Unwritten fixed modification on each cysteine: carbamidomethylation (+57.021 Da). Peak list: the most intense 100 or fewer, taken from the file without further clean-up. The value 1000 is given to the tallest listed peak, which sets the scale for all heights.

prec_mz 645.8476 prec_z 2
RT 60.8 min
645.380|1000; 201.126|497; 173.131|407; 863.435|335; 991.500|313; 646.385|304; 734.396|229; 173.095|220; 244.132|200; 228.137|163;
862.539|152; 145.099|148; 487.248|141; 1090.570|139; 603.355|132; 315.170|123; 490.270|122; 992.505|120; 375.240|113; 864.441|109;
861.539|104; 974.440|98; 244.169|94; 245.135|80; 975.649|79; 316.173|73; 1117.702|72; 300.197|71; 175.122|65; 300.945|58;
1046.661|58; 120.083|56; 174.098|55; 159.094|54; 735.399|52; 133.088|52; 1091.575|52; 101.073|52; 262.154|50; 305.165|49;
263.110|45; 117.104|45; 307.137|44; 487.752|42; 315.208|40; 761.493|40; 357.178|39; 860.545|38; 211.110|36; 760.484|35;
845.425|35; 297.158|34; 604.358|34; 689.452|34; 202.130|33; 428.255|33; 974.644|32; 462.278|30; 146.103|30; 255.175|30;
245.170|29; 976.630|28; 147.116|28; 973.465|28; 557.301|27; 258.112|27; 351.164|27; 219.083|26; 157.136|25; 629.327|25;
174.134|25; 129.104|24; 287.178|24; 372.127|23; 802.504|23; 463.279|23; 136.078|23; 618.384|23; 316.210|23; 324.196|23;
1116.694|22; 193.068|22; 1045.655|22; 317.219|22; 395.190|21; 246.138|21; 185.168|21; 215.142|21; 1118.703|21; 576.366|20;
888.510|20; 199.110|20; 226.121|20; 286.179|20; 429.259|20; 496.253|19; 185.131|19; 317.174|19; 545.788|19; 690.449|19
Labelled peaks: y1 +R 175.122; y2 +S 262.154; y3 +L 375.240; y4 +D 490.270; y5 +L 603.355; y6 +M 734.396; y7 +E 863.435; y8 +Q 991.500; y8^2 496.253; y9 +V 1090.570; y9^2 545.788; b2 +SL 201.126; b3 +V 300.197; b4 +Q 428.255; b5 +E 557.301; y7-H2O 845.425; y8-H2O^2 487.248; a2 173.131; int(VQ) 228.137; int(ML) 245.135; int(QE) 258.112; int(VQE) 357.178; Imm-Q 101.073; a2 iso1 174.134; b2 iso1 202.130; int(ML) iso1 246.138; b4 iso1 429.259; y8-H2O^2 iso1 487.752; y5 iso1 604.358; y6 iso1 735.399; y7 iso1 864.441; y8 iso1 992.505; y9 iso1 1091.575
ID: SLVQEMLDLSR [very high, 99%]
Chemical formula: C54H95N15O19S
Calculated mass: 1289.6649 Da
Share of listed intensity explained: 46%
Bond coverage: 9 of 10
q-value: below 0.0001
Order taken from the database: S1-L2

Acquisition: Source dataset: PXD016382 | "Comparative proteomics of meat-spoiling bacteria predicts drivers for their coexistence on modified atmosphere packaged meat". Experimental condition: material: bacterial cells; medium: meat simulation medium; time: exponential growth phase. The peptides result from digestion with trypsin. The fragmentation method was HCD, and the measurements were made on Q Exactive HF-X.